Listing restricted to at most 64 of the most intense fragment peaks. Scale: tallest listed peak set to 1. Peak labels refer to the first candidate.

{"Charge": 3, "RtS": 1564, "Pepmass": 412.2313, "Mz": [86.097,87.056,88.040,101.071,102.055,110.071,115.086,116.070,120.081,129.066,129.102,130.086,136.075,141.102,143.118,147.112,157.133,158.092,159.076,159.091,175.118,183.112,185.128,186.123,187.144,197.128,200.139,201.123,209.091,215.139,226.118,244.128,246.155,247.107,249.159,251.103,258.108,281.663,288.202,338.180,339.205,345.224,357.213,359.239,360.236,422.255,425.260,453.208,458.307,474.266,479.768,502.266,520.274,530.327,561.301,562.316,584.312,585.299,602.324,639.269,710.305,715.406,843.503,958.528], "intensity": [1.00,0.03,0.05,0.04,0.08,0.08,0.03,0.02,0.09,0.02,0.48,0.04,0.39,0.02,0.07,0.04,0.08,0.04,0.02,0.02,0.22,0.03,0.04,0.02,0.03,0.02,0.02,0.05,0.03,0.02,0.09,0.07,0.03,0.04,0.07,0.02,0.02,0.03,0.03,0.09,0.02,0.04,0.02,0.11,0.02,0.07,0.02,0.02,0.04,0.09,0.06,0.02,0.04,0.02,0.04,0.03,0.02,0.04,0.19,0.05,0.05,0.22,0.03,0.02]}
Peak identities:
mz,ion
175.118,y1+
246.155,y2+
345.224,y3+
474.266,y4+
602.324,y5+
715.406,y6+
843.503,y7+
422.255,y7++
958.528,y8+
479.768,y8++
561.301,y9++
520.274,b4+
158.092,y1-NH3+
584.312,y5-H2O+
585.299,y5-NH3+
502.266,b4-H2O+
249.159,a2+
244.128,internal DK
258.108,internal QE
357.213,internal DKL
86.097,Imm-L/I
88.040,Imm-D
101.071,Imm-Q
102.055,Imm-E
136.075,Imm-Y
First choice: IYDKLQEVAR
Match confidence: 0.99
Not ruled out: -
PTMs: none
Chemical formula: C55H91N15O17
Calculated monoisotopic mass: 1233.6717 Da
Explained intensity: 60%
Backbone bonds with an ion: 9 of 9
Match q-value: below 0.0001
Protein match: Long-chain acyl-CoA synthetase 4 (U5TS58)
Position in protein: 322-331
Precursor neutral mass: 1233.672 Da

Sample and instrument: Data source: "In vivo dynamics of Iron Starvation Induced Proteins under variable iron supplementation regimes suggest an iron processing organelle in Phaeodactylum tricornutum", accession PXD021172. Organism of origin: Phaeodactylum tricornutum. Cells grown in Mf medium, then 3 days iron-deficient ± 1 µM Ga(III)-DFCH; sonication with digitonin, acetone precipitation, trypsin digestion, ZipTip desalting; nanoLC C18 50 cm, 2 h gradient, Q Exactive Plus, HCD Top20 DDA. Conditions of this sample: material: cells. Peptides were produced with trypsin as the protease. The peptides were measured on Q Exactive Plus.